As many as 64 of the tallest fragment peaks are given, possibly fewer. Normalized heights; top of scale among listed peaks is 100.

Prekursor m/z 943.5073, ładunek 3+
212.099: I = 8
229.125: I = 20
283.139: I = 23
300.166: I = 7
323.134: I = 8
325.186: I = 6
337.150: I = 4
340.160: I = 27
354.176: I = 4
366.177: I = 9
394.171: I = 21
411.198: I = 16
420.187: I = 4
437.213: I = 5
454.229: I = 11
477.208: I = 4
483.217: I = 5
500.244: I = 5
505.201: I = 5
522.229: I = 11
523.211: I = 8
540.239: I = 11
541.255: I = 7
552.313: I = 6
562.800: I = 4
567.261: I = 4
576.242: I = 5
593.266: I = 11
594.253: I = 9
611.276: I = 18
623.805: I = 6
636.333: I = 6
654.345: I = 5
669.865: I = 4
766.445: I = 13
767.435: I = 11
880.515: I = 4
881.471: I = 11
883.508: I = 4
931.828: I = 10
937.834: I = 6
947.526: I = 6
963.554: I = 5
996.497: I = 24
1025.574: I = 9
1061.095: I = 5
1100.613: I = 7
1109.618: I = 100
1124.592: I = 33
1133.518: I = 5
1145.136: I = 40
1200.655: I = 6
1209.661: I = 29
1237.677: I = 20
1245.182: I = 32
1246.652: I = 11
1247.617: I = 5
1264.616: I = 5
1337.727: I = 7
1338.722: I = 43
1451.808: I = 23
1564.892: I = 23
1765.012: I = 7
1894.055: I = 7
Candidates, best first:
* GPGQAEAPAGVESILLTIKDDTIYLTR [confident, 99%]
Molecular formula: C125H206N32O42; Precursor mass error: +1.2 ppm; Bonds covered: 18 of 26; Taxon: Homo sapiens
Fragment assignments: int. PGQ = 283.139, b4-NH3 = 323.134, int. PAGV = 325.186, b4 = 340.160, int. PGQA = 354.176, b5-NH3 = 394.171, b5 = 411.198, int. PAGVE = 454.229, int. PGQAE = 483.217, b6-H2O = 522.229, b6-NH3 = 523.211, b6 = 540.239, y4 = 552.313, y9 2+ = 562.800, b7-H2O = 593.266, b7-NH3 = 594.253, b7 = 611.276, y11 2+ = 669.865, y6 = 766.445, y7 = 881.471, parent-NH3 3+ = 937.834, y16 2+ = 947.526, y8 = 996.497, y18 2+ = 1025.574, y19 2+ = 1061.095, y20-H2O 2+ = 1100.613, y20 2+ = 1109.618, y9 = 1124.592, b13-H2O = 1133.518, y21 2+ = 1145.136, y22-H2O 2+ = 1200.655, y22 2+ = 1209.661, y10 = 1237.677, y23 2+ = 1245.182, b14 = 1264.616, y25 2+ = 1337.727, y11 = 1338.722, y12 = 1451.808, y13 = 1564.892, y15 = 1765.012, y16 = 1894.055

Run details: Taxonomy: Homo sapiens. The sample: material: colon mucosal biopsy (sigmoid colon); clinical group: healthy; treatment: snap frozen; time: 0 min before stabilization; method: label-free nanoLC-MS/MS, Q Exactive Plus, positive HCD. Enzymatic digestion was performed using trypsin. Fragmentation used: HCD.